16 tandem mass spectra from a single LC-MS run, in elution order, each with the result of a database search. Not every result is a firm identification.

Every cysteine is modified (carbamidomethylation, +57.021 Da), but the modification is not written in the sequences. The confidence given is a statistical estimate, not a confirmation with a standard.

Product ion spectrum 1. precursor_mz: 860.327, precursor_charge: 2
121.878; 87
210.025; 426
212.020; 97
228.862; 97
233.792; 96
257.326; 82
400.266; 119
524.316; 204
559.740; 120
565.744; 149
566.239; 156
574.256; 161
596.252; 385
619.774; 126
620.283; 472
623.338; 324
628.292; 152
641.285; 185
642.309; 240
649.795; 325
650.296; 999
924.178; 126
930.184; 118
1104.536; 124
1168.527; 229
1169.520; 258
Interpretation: unidentified

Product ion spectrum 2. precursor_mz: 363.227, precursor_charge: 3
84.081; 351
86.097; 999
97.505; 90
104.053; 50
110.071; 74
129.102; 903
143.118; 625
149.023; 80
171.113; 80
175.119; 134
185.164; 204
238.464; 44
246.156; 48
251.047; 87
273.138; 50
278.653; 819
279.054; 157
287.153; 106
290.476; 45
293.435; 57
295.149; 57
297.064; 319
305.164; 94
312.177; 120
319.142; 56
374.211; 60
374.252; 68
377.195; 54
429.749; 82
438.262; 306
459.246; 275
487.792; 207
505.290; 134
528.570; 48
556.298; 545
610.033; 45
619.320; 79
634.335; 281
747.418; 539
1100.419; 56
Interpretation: LVKLEMARK
Confidence: secure, 99%
Alternatives: none in contention
Chemical formula: C48H90N14O12S | Theoretical neutral mass: 1086.6583 Da | Share of listed intensity explained: 50% | Bonds covered: 6 of 8
Annotated peaks:
374.25: y3 +ARK
505.29: y4 +M
634.34: y5 +E
747.42: y6 +L
374.21: y6²⁺
438.26: y7²⁺ +K
487.79: y8²⁺ +V
129.10: y1-H2O
429.75: y7-NH3²⁺
185.16: a2
84.08: immonium K-NH3
86.10: immonium L/I
104.05: immonium M

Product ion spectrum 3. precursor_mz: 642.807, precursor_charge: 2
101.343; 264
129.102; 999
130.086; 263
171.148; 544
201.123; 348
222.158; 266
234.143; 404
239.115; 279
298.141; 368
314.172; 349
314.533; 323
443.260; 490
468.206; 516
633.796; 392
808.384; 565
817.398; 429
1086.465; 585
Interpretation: no confident match

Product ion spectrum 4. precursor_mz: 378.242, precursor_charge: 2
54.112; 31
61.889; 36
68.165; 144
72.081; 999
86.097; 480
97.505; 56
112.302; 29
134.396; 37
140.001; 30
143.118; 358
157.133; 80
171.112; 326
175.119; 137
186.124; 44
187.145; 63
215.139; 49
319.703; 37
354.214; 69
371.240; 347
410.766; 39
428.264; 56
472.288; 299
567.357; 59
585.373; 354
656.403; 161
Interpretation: VAITPVR
Confidence: probable, 90%
Alternatives: none in contention
Chemical formula: C34H62N10O9 | Theoretical neutral mass: 754.4701 Da | Share of listed intensity explained: 87% | Bonds covered: 5 of 6
Annotated peaks:
175.12: y1 +R
371.24: y3 +PV
472.29: y4 +T
585.37: y5 +I
656.40: y6 +A
171.11: b2 +VA
354.21: y3-NH3
567.36: y5-H2O
319.70: y6-H2O²⁺
143.12: a2
187.15: int. IT-CO
215.14: int. IT
72.08: immonium V
86.10: immonium L/I

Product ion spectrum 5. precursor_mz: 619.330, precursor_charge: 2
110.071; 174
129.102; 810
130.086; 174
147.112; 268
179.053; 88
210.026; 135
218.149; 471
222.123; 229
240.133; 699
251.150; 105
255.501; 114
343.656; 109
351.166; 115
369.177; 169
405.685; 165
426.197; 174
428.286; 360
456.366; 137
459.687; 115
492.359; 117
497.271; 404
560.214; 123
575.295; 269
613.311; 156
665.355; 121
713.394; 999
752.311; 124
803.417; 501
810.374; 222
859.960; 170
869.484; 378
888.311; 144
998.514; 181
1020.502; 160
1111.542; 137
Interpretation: no reliable match

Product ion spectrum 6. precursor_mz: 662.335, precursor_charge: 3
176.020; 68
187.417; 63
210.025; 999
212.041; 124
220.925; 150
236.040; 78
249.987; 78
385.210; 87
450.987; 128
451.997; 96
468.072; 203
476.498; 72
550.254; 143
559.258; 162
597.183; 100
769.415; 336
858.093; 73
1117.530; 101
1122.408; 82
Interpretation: EMYRHGTLEVPEGPTLR
Confidence: uncertain, 60%
Alternatives: none in contention
Annotated peaks:
769.42: y7
385.21: y7²⁺
1117.53: b9
559.26: b9²⁺
550.25: b9-H2O²⁺

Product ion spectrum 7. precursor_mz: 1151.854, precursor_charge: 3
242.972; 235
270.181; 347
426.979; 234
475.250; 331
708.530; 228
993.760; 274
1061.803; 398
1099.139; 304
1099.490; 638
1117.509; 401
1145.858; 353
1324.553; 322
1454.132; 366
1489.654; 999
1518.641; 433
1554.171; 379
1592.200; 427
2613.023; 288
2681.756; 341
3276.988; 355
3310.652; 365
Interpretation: no confident match

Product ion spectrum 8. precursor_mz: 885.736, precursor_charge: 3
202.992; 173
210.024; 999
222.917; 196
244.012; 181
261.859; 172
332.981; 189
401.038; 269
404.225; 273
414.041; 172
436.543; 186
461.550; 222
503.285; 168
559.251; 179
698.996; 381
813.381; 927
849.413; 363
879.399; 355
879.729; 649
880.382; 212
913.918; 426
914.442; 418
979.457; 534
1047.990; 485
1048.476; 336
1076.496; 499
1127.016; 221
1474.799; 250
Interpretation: no peptide assigned

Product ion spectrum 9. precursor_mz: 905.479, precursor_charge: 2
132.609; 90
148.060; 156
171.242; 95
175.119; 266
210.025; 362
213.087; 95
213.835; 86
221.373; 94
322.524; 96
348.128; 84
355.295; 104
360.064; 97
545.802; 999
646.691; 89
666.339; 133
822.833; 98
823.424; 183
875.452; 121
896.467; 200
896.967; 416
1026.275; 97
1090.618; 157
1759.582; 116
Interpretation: no confident match

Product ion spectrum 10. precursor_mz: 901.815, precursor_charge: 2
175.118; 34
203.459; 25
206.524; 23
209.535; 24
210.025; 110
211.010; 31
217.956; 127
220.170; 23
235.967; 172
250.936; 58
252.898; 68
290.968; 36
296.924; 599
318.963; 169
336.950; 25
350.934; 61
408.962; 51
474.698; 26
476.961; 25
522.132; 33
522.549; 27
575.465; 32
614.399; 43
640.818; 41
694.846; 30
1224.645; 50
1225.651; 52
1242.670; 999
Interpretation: not identified

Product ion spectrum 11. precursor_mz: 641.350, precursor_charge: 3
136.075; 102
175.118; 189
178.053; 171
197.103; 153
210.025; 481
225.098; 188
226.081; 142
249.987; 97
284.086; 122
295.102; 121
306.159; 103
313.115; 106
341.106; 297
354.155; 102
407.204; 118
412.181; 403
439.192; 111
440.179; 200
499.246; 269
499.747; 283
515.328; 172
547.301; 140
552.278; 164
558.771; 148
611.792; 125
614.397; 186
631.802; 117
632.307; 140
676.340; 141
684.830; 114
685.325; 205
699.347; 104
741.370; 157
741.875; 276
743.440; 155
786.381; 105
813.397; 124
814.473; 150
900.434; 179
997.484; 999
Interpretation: unknown

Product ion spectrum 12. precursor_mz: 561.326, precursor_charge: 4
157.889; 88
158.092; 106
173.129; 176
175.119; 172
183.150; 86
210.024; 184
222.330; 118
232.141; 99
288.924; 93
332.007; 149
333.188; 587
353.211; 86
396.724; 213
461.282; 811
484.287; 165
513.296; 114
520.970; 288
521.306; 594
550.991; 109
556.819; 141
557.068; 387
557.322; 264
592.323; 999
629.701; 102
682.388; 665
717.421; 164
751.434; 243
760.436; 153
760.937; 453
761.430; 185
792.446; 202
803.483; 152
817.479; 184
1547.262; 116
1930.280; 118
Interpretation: no peptide assigned

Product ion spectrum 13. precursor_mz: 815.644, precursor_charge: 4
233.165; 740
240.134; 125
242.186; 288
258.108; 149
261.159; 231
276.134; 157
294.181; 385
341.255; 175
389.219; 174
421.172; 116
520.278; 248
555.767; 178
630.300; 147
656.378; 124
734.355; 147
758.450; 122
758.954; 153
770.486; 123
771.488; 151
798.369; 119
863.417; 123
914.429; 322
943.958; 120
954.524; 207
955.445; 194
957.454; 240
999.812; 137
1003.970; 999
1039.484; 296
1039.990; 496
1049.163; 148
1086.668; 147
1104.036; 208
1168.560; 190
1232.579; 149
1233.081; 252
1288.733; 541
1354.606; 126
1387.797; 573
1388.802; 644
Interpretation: none found

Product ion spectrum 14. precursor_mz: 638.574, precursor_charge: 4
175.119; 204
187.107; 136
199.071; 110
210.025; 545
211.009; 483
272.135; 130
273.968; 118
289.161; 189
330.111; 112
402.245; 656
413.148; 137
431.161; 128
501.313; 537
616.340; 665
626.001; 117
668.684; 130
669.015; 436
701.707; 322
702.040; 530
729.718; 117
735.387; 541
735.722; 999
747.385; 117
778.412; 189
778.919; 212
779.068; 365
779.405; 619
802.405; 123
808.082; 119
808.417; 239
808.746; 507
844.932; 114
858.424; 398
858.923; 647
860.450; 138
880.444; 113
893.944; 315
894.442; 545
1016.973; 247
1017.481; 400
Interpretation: ESMTVERYPIRLEEAMDVLNR
Confidence: secure, 99%
Alternatives: none in contention
Chemical formula: C108H179N31O36S2 | Theoretical neutral mass: 2550.2570 Da | Share of listed intensity explained: 80% | Bonds covered: 12 of 20
Annotated peaks:
175.12: y1 +R
289.16: y2 +N
402.25: y3 +L
501.31: y4 +V
616.34: y5 +D
747.39: y6 +M
778.41: y13²⁺
668.68: y16³⁺ +ERY
701.71: y17³⁺ +V
735.39: y18³⁺ +T
779.07: y19³⁺ +M
808.08: y20³⁺ +S
272.14: y2-NH3
199.07: b2-H2O
330.11: b3-H2O
431.16: b4-H2O
858.42: b14-H2O²⁺
858.92: b14-NH3²⁺
893.94: b15-H2O²⁺
894.44: b15-NH3²⁺
1016.97: b17-H2O²⁺
1017.48: b17-NH3²⁺
702.04: y17³⁺+i
735.72: y18³⁺+i
778.92: y13²⁺+i
779.41: y19³⁺+i
808.42: y20³⁺+i
808.75: y20³⁺+2i

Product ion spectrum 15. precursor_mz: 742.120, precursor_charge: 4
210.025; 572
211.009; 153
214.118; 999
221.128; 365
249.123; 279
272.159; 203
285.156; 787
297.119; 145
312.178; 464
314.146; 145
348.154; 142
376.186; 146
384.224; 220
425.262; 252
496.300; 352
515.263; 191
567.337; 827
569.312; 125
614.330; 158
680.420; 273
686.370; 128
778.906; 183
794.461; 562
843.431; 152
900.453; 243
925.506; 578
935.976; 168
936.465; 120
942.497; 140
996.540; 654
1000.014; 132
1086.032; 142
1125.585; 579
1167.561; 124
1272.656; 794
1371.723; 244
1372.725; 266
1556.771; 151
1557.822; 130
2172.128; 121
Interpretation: no reliable match
Some peaks fit a peptide that may have been co-isolated: NVAVTFYGDGAANQGQVFEAMNIAAIHR [z=4] - b2 214.12, b3 285.16, y2 312.18, b4 384.22, y3 425.26, y4 496.30, y5 567.34, y6 680.42, y7 794.46, y8 925.51, y9 996.54, y10 1125.59, y11 1272.66, y12 1371.72

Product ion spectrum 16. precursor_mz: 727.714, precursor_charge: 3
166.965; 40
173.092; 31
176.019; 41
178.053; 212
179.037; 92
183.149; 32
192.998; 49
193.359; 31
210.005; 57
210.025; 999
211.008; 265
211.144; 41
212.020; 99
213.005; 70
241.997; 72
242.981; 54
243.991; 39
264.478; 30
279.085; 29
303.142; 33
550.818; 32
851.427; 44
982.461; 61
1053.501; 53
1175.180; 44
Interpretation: TAEVVTFVAPLAMDFAETIR
Confidence: uncertain, 60%
Alternatives: none in contention
Annotated peaks:
851.43: y7
982.46: y8 +M
1053.50: y9 +A
173.09: b2 +TA

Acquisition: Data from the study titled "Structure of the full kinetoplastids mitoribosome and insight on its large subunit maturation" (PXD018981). The study's record names Leishmania tarentolae and Trypanosoma cruzi cruzi. Proteins were cut into peptides with trypsin. Instrument | Q Exactive.